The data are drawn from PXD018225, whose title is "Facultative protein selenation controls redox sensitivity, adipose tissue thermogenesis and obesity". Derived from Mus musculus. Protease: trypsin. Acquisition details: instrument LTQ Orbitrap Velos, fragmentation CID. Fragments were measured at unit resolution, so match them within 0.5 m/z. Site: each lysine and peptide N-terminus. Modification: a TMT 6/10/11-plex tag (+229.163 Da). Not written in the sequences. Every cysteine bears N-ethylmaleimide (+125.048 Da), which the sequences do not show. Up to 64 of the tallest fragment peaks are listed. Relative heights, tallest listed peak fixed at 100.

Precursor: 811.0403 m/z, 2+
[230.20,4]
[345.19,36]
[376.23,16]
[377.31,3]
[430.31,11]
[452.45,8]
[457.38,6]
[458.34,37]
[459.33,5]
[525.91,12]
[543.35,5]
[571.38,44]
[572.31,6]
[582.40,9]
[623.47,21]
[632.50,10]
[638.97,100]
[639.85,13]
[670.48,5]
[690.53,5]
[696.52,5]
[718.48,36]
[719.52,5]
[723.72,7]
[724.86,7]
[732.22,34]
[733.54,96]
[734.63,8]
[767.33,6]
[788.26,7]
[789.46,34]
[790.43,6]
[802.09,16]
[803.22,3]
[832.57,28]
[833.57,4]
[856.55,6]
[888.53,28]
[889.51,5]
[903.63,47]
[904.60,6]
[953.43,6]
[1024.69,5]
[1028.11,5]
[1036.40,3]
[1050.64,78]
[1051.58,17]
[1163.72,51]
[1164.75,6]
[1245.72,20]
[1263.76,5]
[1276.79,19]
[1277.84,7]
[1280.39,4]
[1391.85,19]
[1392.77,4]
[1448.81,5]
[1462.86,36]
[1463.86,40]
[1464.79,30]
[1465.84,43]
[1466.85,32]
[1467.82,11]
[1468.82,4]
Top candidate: DIIFAVKK
Confidence: 0.99
Modifications: only the fixed ones
Formula: C69[13C]12H136N13[15N]3O17
Monoisotopic mass: 1620.0583 Da
Bonds covered: 7 of 7
Protein match: Pyruvate dehydrogenase E1 component subunit beta, mitochondrial (Pdhb, Q9D051)
Location: 348-355
Peak assignments: 638.97 (y7++); 733.54 (y2); 1050.64 (y5); 1163.72 (y6); 903.63 (y4); 571.38 (b3); 458.34 (b2); 718.48 (b4); 345.19 (b1); 789.46 (b5); 832.57 (y3); 888.53 (b6); 623.47 (b7++); 1245.72 (b7); 1276.79 (y7); 1051.58 (y5 isotope); 802.09 (prec-H2O++); 376.23 (y1); 525.91 (y5++); 430.31 (a2); 582.40 (y6++); 452.45 (y4++); 734.63 (y2 isotope); 1277.84 (y7 isotope); 1164.75 (y6 isotope); 904.60 (y4 isotope); 790.43 (b5 isotope); 572.31 (b3 isotope); 719.52 (b4 isotope); 459.33 (b2 isotope); 543.35 (a3); 889.51 (b6 isotope); 833.57 (y3 isotope); 377.31 (y1 isotope)